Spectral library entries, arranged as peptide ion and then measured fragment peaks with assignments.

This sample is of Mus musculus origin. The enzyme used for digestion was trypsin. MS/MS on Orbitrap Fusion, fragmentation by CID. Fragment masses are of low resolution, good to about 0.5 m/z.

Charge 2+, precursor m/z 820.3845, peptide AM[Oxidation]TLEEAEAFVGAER
375.24[17](y(3)) 376.30[20] 415.21[13](b(4)-18 or y(4)-17) 432.36[100](y(4)) 433.57[29]
473.51[47] 531.30[57](y(5)) 532.32[20](y(5)+i) 544.38[11] 562.59[15]
673.37[18](b(6)-18) 678.36[58](y(6)) 679.51[39] 691.25[19](b(6)) 719.38[12]
737.95[25] 744.28[16](b(7)-18) 745.34[14] 749.41[54](y(7)) 750.47[28](y(7)+i)
762.39[22](b(7)) 763.69[19] 767.04[16] 776.46[15] 787.21[23]
788.68[76] 791.37[10] 793.15[10] 796.35[12] 798.22[22]
799.75[16] 802.36[23] 803.34[38] 808.22[18] 809.37[19]
811.16[27] 811.98[74] 828.31[10] 864.37[12] 873.06[16]
878.43[33](y(8)) 879.37[25] 888.53[10] 891.36[23](b(8)) 936.77[16]
945.40[10] 949.45[37](y(9)) 950.59[14](y(9)+i) 962.30[28](b(9)) 963.26[19](b(9)+i)
964.52[13] 994.18[20] 995.03[37] 1078.44[29](y(10)) 1079.42[16](y(10)+i)
1109.33[21](b(10)) 1110.32[22] 1207.45[26](y(11)) 1208.40[64](b(11)) 1209.35[47](b(11)+i)
1210.27[15] 1265.43[10](b(12)) 1421.47[13] 1422.43[12]
Confidence in the match: firm

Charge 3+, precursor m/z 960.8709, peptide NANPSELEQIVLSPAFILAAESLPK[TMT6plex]
376.52[6] 472.46[4] 473.39[100](y(2)) 474.38[24](y(2)+i) 475.40[4]
586.46[12](y(3)) 587.44[4](y(3)+i) 673.48[9](y(4)) 674.50[4](y(4)+i) 743.81[4]
786.86[3] 787.50[3] 802.51[3](y(5)) 813.50[6] 856.20[3](b(16)(2+))
873.44[3](y(6)) 882.41[5] 893.45[4] 900.46[9] 901.49[5]
912.85[4] 925.20[4] 942.10[3] 943.05[6] 943.72[5]
944.56[3] 969.18[4](b(18)(2+)) 970.28[3] 983.39[2](b(9)) 987.58[3]
995.45[6] 996.40[5] 1005.11[5] 1013.52[3] 1040.07[5](b(20)(2+))
1040.91[4] 1082.45[11] 1083.45[6] 1096.39[18] 1097.37[10]
1098.71[5] 1100.48[3] 1101.42[2] 1104.90[11](b(21)(2+)) 1112.50[4]
1139.27[8] 1140.22[3] 1148.25[8](b(22)(2+)) 1149.09[5] 1181.60[3]
1195.77[69](b(11) or b(23)-18(2+)) 1196.76[46] 1199.38[3](y(20)(2+)) 1204.76[17](b(23)(2+)) 1205.70[11]
1291.46[4](y(22)(2+)) 1294.58[4] 1295.59[3] 1308.51[26](b(12)) 1309.51[19](b(12)+i)
1310.47[8] 1395.46[15] 1396.50[12] 1397.50[5]
Confidence in the match: firm

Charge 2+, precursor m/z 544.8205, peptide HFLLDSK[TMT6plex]
246.31[13] 257.33[18](a(2)) 285.27[67](b(2)) 286.33[11] 371.34[18]
372.37[22] 373.38[6] 376.46[17](y(1)) 380.38[31](b(3)-18) 381.29[6](b(3)-18+i)
387.35[5] 398.45[20](b(3)) 399.54[5](b(3)+i) 407.28[6] 408.09[15]
429.38[12] 454.37[9] 455.49[6] 463.41[53](y(2)) 464.51[6](y(2)+i)
476.59[16](y(6)(2+)) 478.26[6] 483.25[6] 489.39[6] 501.23[5]
503.25[5] 504.45[5] 511.45[26](b(4)) 512.43[11](b(4)+i) 513.37[6]
522.79[9] 524.30[6] 526.40[16] 527.31[24] 528.56[9]
529.63[8] 534.82[7] 536.06[100](precursor-18(2+)) 537.97[11] 538.73[6]
577.25[5] 578.38[46](y(3)) 579.47[6](y(3)+i) 614.53[6] 622.01[5]
626.33[35](b(5)) 627.43[8](b(5)+i) 632.35[6] 634.59[5] 636.48[6]
637.27[11] 691.47[52](y(4)) 692.47[9](y(4)+i) 703.45[13] 713.54[5](b(6))
715.39[8] 716.49[24] 717.46[18] 804.47[97](y(5)) 805.54[28](y(5)+i)
842.51[12] 887.43[6] 951.46[13](y(6)) 952.52[6](y(6)+i)
Confidence in the match: firm

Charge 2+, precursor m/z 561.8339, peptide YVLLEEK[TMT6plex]
227.39[4] 235.31[22](a(2)) 251.41[6] 263.31[33](b(2)) 264.35[4]
317.96[3] 326.40[2] 331.30[6] 356.39[3] 376.36[89](y(1) or b(3))
377.38[13] 416.99[7] 421.99[4] 431.02[64](y(5)(2+)) 444.30[3]
460.37[2] 461.39[18](a(4)) 462.47[6] 463.67[3] 473.38[2]
480.66[3] 487.14[6] 488.52[4] 489.48[41](b(4)) 490.65[9](b(4)+i)
504.26[3] 505.41[85](y(2)) 506.41[15](y(2)+i) 514.84[3] 519.44[3]
524.61[3] 529.51[2] 530.28[2] 533.61[3] 539.43[3]
540.44[3] 543.13[4] 544.17[12] 545.80[6] 550.27[3]
551.28[3] 552.98[43](precursor-18(2+)) 555.55[6] 590.33[7] 591.35[3]
597.17[4] 600.49[3](b(5)-18) 615.58[3] 616.44[3](y(3)-18) 618.37[38](b(5))
619.36[11](b(5)+i) 633.54[5] 634.39[100](y(3)) 635.44[23](y(3)+i) 648.74[4]
653.48[4] 666.28[3] 669.93[6] 702.68[2] 747.44[75](y(4) or b(6))
748.48[16] 852.64[3] 860.51[42](y(5)) 861.58[13](y(5)+i)
Confidence in the match: firm

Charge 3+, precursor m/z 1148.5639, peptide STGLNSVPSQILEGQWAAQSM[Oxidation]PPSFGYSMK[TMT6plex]
594.41[4](y(3)) 621.68[20](y(9)(2+)) 622.33[32] 623.25[10] 624.39[5]
641.33[6](b(7)-18) 642.28[6](b(7)-17) 659.32[9](b(7)) 695.44[4] 739.19[7]
802.68[3] 803.55[4] 814.66[13](y(5)) 838.75[11](y(13)(2+)) 873.70[4]
874.42[5] 961.52[4](y(6)) 967.37[12](y(15)(2+)) 972.13[3] 1031.97[4]
1044.06[5] 1059.64[10](y(17)(2+)) 1060.53[6] 1067.62[4] 1084.16[7]
1092.91[4] 1101.67[6](b(21)(2+)) 1105.08[3] 1106.23[4] 1112.76[3]
1116.03[4] 1116.96[3] 1120.51[4] 1123.08[4] 1124.62[8]
1125.32[4] 1127.33[5] 1128.36[3] 1130.79[4] 1131.49[4]
1133.47[5] 1180.56[10](y(19)(2+) or b(12)-17) 1181.49[4] 1197.76[5](b(12)) 1236.76[3]
1242.41[29](b(24)(2+) or y(9)) 1243.49[20] 1244.39[5] 1304.65[3] 1309.31[8]
1310.49[7] 1326.66[8](b(13)) 1361.52[5] 1384.12[7] 1385.11[6]
1393.24[100](y(23)(2+)) 1394.21[48] 1395.94[6] 1442.78[4](y(24)(2+)) 1486.38[4](y(25)(2+))
1511.60[6](b(15)) 1525.41[7] 1526.47[4] 1543.59[7]
Confidence in the match: firm

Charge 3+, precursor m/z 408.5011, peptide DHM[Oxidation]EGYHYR
175.10[3](y(1)) 232.47[14] 238.20[6] 238.88[3] 246.38[15]
248.35[10] 253.26[5] 279.13[4] 295.14[6] 302.81[10]
306.27[3] 310.73[4] 315.41[3] 321.14[3] 328.26[17]
329.33[11] 336.79[3] 338.34[4] 344.99[3] 347.19[4]
348.66[12](y(5)(2+)) 349.61[5] 351.97[6] 353.65[6] 360.25[3]
362.05[5] 364.69[9] 365.67[3] 369.51[3] 370.23[18]
370.89[9] 372.13[6] 373.03[7] 373.86[11] 375.55[10](b(6)(2+))
376.37[8] 379.00[9] 379.98[3] 381.43[17] 382.16[4]
383.43[3] 387.45[93] 388.88[8] 390.10[53] 391.08[96]
391.92[13] 392.55[6] 393.21[5] 396.34[3] 397.16[16]
398.50[10] 399.74[66] 400.75[5] 403.08[100] 404.40[4]
421.11[3] 446.01[3] 475.34[5](y(3)) 481.78[17] 486.29[16](y(7)(2+))
490.84[4] 506.19[5] 586.38[9](b(5)) 604.17[7]
Confidence in the match: good